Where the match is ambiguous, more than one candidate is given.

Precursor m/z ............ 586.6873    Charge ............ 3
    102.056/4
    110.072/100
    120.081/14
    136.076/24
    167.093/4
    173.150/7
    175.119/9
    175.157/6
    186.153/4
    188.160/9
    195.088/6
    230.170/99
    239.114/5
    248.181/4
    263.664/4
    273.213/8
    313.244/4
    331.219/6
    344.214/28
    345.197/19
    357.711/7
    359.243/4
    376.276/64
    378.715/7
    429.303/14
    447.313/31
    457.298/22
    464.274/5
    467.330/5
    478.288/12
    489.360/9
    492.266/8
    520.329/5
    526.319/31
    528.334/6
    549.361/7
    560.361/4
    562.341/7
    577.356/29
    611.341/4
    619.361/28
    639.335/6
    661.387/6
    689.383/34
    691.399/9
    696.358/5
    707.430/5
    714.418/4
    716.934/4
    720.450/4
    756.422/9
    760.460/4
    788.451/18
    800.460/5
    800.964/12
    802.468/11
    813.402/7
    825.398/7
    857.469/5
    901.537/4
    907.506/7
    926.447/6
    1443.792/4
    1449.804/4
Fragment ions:
376.28,y1
467.33,y4^2
560.36,y6^2
707.43,y8^2
345.20,b1
492.27,b2
639.34,b3
696.36,b4
825.40,b5
926.45,b6
464.27,a2
611.34,a3
102.06,imm. E
120.08,imm. F
230.17,intact tag
Call: (+229.16)-DFFGETVK(+229.16)K(+229.16)
Match confidence: confident, 99%
Calculated monoisotopic mass: 1757.0332 Da; Matched intensity: 30%; Bond coverage: 7 of 8; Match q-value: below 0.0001; Protein match: Glutathione S-transferase kappa 1 (Gstk1, Q9DCM2); Protein positions: 86-94; Protein's organism: Mus musculus

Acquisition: Biological source: Mus musculus. Cleavage enzyme: trypsin. Data acquired on Q Exactive HF.